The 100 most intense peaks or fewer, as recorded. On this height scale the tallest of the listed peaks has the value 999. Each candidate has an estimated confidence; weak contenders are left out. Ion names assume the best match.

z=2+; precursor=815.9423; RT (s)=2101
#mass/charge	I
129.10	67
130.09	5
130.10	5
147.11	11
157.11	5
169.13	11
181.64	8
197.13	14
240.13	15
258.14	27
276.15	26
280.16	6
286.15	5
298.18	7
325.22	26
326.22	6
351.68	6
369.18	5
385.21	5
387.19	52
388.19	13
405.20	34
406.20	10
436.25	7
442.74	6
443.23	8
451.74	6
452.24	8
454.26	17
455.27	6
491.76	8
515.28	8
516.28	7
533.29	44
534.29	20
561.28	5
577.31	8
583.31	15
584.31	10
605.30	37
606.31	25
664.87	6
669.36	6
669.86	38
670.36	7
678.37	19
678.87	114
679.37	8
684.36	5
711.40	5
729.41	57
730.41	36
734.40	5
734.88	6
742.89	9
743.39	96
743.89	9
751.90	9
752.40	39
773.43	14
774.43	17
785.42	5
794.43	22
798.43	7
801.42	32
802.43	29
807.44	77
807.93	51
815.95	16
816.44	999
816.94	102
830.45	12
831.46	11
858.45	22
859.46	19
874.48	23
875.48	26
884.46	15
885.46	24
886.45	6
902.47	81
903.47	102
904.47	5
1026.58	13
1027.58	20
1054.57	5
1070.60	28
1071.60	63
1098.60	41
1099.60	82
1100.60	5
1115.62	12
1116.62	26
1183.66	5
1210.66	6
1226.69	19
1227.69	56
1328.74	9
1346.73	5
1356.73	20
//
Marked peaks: y1 at 147.11, y2 at 276.15, y3 at 405.20, y4 at 533.29, y6 at 729.41, y7 at 830.45, y9 at 1026.58, b2 at 286.15, b5 at 605.30, b7 at 801.42, b8 at 902.47, b8++ at 451.74, b10 at 1098.60, b11 at 1226.69, b12++ at 678.37, b13++ at 742.89, y1-H2O at 129.10, y1-NH3 at 130.09, y2-H2O at 258.14, y3-H2O at 387.19, y4-H2O at 515.28, y6-H2O at 711.40, b8-H2O at 884.46, b8-H2O++ at 442.74, b12-H2O++ at 669.36, a5 at 577.31, a7 at 773.43, a8 at 874.48, a10 at 1070.60, int(PVT-H2O) at 280.16, int(PVT) at 298.18, int(PVK) at 325.22, int(PVKE) at 454.26, int(PVKEE) at 583.31, y1-H2O iso1 at 130.10, int(PVK) iso1 at 326.22, y3-H2O iso1 at 388.19, y3 iso1 at 406.20, int(PVKE) iso1 at 455.27, int(PVKEE) iso1 at 584.31, b5 iso1 at 606.31, y6 iso1 at 730.41, b7 iso1 at 802.43, y7 iso1 at 831.46
Candidate sequences: {"REFTAPVTPVKEEK": 0.99}
PTMs: none
Formula: C73H119N19O23
Calculated mass: 1629.8726 Da
Bonds covered: 8 of 13

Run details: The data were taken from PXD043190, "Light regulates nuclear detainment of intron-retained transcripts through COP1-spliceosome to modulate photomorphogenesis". Sample: Arabidopsis thaliana. Sample conditions: genotype: DCS1 overexpression (YFP tag); treatment: immunoprecipitation bait DCS1 (YFP tag). The peptides result from digestion with trypsin. Precursors were fragmented using HCD; instrument: Orbitrap Fusion.